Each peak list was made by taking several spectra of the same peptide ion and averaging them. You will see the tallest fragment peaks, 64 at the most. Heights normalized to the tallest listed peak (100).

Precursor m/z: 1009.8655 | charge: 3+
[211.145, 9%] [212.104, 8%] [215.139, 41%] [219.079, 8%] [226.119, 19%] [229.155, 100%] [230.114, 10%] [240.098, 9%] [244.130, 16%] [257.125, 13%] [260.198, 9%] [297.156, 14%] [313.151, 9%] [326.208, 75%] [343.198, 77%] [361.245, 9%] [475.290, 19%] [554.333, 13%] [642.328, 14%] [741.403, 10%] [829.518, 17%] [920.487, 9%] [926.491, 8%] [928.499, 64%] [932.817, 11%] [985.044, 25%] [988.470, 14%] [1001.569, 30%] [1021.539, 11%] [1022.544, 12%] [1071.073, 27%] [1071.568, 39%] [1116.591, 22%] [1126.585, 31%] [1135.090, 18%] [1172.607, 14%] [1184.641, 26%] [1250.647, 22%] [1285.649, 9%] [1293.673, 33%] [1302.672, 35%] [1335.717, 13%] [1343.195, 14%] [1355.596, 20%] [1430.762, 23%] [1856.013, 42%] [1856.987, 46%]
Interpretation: TIQVSMVQGDIPQSLKWDGDQLLNTLK (very high)
Modified residues: none; Bond coverage: 16 of 26; Order not fixed by the main ion series: T1-I2, S5-M6, G9-D10, P12-L15, G19-D20, Q21-L23, L26-K27
Annotated peaks: 260.20 is y2+, 361.25 is y3+, 475.29 is y4+, 829.52 is y7+, 1001.57 is y9+, 1116.59 is y10+, 1302.67 is y11+, 1430.76 is y12+, 1856.01 is y16+, 928.50 is y16++, 985.04 is y17++, 1071.07 is y19++, 1135.09 is y20++, 1184.64 is y21++, 1293.67 is y23++, 1343.20 is y24++, 215.14 is b2+, 343.20 is b3+, 1172.61 is b11+, 1285.65 is y11-NH3+, 1126.59 is y20-NH3++, 642.33 is b6-H2O+, 741.40 is b7-H2O+, 926.49 is b9-H2O+, 211.15 is internal-IP, 219.08 is internal-SM, 226.12 is internal-PQ, 313.15 is internal-PQS, 554.33 is internal-PQSLK, 1071.57 is y19++ isotope, 1856.99 is y16+ isotope

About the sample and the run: Species: Escherichia coli. Fragment ions were generated by HCD.